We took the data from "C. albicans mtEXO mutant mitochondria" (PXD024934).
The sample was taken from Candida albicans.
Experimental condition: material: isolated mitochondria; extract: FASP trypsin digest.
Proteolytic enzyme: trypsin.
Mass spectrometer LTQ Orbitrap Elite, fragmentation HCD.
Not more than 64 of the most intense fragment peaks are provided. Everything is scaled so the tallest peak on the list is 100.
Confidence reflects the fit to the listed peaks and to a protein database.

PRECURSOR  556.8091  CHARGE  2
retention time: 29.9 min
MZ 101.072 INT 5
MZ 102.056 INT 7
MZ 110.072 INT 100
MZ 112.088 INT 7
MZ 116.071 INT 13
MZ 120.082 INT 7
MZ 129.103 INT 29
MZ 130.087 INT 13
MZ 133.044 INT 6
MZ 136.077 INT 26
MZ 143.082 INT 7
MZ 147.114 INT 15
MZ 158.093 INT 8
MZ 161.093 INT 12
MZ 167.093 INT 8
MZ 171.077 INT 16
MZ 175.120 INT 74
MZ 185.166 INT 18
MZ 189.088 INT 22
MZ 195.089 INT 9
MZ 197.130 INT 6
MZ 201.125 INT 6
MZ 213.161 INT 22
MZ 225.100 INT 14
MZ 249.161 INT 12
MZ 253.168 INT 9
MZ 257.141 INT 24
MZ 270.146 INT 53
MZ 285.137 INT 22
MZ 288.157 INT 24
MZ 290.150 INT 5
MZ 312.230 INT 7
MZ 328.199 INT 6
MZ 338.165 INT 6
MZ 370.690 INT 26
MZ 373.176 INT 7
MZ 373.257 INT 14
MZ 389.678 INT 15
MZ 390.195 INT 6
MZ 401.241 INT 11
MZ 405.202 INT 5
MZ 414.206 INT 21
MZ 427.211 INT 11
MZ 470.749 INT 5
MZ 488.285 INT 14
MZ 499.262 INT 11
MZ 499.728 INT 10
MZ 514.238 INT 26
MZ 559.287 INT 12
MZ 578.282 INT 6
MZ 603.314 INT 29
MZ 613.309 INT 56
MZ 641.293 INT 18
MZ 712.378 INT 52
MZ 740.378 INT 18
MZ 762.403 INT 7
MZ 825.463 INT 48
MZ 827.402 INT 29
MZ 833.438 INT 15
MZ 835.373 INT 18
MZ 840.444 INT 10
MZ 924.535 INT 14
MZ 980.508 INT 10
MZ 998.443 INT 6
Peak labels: 110.072 is immonium H, 112.088 is immonium R-NH3, 158.093 is y1-NH3, 161.093 is a2, 171.077 is b2-H2O, 175.120 is y1, 185.166 is internal-VL-CO, 189.088 is b2, 201.125 is internal-TV, 213.161 is internal-VL, 225.100 is internal-SH, 270.146 is b3-H2O, 288.157 is b3, 290.150 is y2, 312.230 is internal-VLV, 401.241 is b4, 427.211 is y3, 514.238 is y4, 613.309 is y5, 712.378 is y6, 825.463 is y7, 924.535 is y8
Possible peptides:
  STVLVVSHDR [0.99]
PTMs: none | Molecular formula: C47H81N15O16 | Calculated mass: 1111.5986 Da | Precursor mass error: +4.6 ppm | Intensity explained: 53% | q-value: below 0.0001 | Protein match: AAA family ATPase (GCN20, Q5ABB0) | Species: Candida albicans | Observed mass: 1111.604 Da | Order not shown by the fragments: S1-T2